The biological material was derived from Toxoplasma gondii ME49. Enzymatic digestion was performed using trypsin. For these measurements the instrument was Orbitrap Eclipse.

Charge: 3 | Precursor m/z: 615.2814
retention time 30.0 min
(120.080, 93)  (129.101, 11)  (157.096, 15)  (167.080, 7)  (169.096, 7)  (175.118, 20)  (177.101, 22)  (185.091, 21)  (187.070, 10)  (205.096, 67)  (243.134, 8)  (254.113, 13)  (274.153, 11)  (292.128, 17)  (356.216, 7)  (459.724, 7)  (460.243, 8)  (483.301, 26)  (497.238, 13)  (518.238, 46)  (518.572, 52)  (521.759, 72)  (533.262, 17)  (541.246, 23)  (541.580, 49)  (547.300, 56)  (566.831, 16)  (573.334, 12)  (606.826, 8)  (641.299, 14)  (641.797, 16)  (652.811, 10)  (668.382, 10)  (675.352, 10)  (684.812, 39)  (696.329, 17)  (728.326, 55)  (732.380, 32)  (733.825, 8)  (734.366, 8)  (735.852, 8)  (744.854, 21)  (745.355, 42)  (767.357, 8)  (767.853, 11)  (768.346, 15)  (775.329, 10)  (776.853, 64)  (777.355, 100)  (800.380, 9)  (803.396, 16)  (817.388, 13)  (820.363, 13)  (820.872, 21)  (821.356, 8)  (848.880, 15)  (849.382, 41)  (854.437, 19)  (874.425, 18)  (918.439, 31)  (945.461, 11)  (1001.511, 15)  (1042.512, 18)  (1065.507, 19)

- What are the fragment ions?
  y1 175.118, y4 547.300, y4^2+ 274.153, y5 675.352, y6 732.380, y8 918.439, y8^2+ 459.724, y9 1065.507, y9^2+ 533.262, y11^2+ 641.299, y12^2+ 684.812, y13^2+ 728.326, y14^2+ 776.853, y14^3+ 518.238, y15^2+ 820.363, y16^2+ 848.880, b2 205.096, b3 292.128, y4-CH4SO 483.301, y6-CH4SO 668.382, y9-CH4SO 1001.511, y12-CH4SO^2+ 652.811, y13-CH4SO^2+ 696.329, y14-CH4SO^2+ 744.854, y14-H2O^2+ 767.853, y14-NH3^2+ 768.346, a2 177.101, internal SP-CO 157.096, internal SP-H2O 167.080, internal SP 185.091, internal GE 187.070, Imm-F 120.080, y14^3+ M+1 518.572, y11^2+ M+1 641.797, y14^2+ M+1 777.355, y15^2+ M+1 820.872

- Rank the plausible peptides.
  FGSPSSSEFGEGQPM(ox)KR (confident)